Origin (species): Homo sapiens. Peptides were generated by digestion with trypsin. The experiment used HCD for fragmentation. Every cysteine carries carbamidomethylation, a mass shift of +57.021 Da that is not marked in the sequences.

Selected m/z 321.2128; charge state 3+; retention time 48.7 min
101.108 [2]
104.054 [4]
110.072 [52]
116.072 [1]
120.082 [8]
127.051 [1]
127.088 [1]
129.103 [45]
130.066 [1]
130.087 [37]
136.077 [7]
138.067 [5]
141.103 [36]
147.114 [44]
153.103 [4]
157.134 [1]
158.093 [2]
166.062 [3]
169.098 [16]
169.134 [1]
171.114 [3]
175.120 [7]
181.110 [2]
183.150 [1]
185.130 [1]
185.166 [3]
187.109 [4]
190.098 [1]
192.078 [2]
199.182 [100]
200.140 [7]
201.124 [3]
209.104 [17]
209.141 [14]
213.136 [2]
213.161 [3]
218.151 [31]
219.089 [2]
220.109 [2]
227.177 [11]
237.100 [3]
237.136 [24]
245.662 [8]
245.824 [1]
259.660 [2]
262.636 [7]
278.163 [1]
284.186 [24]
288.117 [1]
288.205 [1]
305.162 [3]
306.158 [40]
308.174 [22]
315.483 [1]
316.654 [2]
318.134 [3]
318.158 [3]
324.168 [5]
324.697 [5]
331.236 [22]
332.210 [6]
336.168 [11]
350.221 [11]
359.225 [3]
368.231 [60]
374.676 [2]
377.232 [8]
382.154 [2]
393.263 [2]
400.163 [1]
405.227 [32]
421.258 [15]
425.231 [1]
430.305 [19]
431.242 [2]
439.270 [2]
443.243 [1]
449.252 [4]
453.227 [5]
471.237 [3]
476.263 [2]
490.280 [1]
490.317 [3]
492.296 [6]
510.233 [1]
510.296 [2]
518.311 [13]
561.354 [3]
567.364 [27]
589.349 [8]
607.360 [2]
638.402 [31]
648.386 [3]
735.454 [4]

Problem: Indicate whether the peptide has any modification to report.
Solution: No.

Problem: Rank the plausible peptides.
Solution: IIPAHVIAK
ID confidence: firm
Runners-up: none

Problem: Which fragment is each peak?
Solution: 101.11: immonium K, 110.07: immonium H, 129.10: y1-H2O, 130.09: y1-NH3, 141.10: internal PA-CO, 147.11: y1, 157.13: internal IA-CO, 169.10: internal PA, 181.11: internal AH-CO, 185.13: internal IA, 185.17: internal VI-CO, 199.18: a2, 200.14: y2-H2O, 201.12: y2-NH3, 209.10: internal AH, 209.14: internal HV-CO, 213.16: internal VI, 218.15: y2, 227.18: b2, 237.14: internal HV, 245.82: y7³⁺, 284.19: y5²⁺, 306.16: internal PAH, 308.17: internal AHV, 331.24: y3, 350.22: internal HVI, 368.23: y7²⁺, 405.23: internal PAHV, 421.26: internal AHVI, 430.31: y4, 518.31: internal PAHVI, 567.36: y5, 589.35: internal PAHVIA, 638.40: y6, 735.45: y7